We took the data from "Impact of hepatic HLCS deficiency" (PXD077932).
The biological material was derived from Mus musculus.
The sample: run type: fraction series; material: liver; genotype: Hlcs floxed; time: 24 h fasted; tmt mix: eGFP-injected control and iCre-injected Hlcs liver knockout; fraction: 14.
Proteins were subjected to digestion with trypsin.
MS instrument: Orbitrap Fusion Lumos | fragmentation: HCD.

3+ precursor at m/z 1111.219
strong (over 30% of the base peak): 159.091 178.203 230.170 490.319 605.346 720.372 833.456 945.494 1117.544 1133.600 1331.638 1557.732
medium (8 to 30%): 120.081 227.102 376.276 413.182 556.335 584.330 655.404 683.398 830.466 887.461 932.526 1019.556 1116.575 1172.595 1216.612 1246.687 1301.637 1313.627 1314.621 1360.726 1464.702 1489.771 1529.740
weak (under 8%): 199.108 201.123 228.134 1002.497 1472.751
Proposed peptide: RQWIVFDGDVDPEWVENLNSVLDDNK[TMT6plex]
ID confidence: 0.99
Could also be: -
Formula: C146[13C]4H224N37[15N]O48 | Calculated monoisotopic mass: 3330.6360 Da | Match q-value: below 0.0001 | Protein's organism: Mus musculus
Ions assigned: 1331.64: b11, 833.46: y5, 1117.54: b9, 490.32: y2, 945.49: b7, 159.09: immonium W, 230.17: whole tag, 720.37: y4, 1557.73: b13, 1133.60: y8, 605.35: y3, 376.28: y1, 1019.56: y7, 227.10: int. PE, 683.40: b5, 413.18: int. PEW, 932.53: y6, 584.33: b4, 120.08: immonium F, 1216.61: b10, 556.34: a4, 830.47: b6, 1116.58: y8-17, 655.40: a5, 1314.62: b11-17, 1313.63: b11-18, 1529.74: a13, 1489.77: y11, 1360.73: y10, 1246.69: y9, 199.11: int. PE-28, 1472.75: y11-17, 228.13: int. NL